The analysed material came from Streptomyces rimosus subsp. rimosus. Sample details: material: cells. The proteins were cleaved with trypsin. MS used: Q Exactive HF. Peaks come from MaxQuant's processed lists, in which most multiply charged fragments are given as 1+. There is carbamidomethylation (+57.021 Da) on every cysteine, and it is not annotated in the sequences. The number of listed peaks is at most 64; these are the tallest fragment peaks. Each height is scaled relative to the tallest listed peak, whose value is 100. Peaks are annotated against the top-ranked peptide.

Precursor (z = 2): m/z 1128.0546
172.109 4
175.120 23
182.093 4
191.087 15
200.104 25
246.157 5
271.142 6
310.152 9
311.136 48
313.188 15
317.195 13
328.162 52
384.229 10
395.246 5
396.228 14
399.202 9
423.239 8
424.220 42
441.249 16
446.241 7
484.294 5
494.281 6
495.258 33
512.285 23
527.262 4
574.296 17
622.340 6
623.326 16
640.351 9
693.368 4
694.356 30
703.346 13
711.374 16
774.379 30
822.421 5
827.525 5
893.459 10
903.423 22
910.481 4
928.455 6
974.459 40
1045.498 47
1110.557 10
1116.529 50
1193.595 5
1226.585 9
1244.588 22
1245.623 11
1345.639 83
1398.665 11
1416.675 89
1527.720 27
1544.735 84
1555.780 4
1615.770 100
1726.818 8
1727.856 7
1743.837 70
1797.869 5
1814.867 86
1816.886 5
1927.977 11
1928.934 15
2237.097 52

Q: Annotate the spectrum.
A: 175.12 (y1), 246.16 (y2), 317.20 (y3), 446.24 (y4), 574.30 (y5), 703.35 (y6), 774.38 (y7), 903.42 (y8), 974.46 (y9), 1045.50 (y10), 1116.53 (y11), 1244.59 (y12), 1345.64 (y13), 1416.68 (y14), 1544.74 (y15), 1615.77 (y16), 1743.84 (y17), 1814.87 (y18), 1927.98 (y19), 200.10 (b2), 328.16 (b3), 441.25 (b4), 512.29 (b5), 640.35 (b6), 711.37 (b7), 910.48 (b9), 1226.59 (y12-H2O), 1398.67 (y14-H2O), 1527.72 (y15-NH3), 1726.82 (y17-NH3), 182.09 (b2-H2O), 310.15 (b3-H2O), 311.14 (b3-NH3), 423.24 (b4-H2O), 424.22 (b4-NH3), 494.28 (b5-H2O), 495.26 (b5-NH3), 622.34 (b6-H2O), 623.33 (b6-NH3), 693.37 (b7-H2O), 694.36 (b7-NH3), 822.42 (b8-NH3), 893.46 (b9-NH3), 1193.60 (b12-NH3), 172.11 (a2), 484.29 (a5), 271.14 (int AQA), 313.19 (int AQI), 384.23 (int AQIA), 399.20 (int AQAQ)

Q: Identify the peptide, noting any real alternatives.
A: QAQIAQAQATQAAAEAEQEAAR (confidence 0.99)

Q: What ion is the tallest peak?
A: At m/z 1615.770: y16, corresponding to the last 16 residues (AQATQAAAEAEQEAAR), charge 1+.

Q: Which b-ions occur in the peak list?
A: b2, b3, b4, b5, b6, b7 and b9.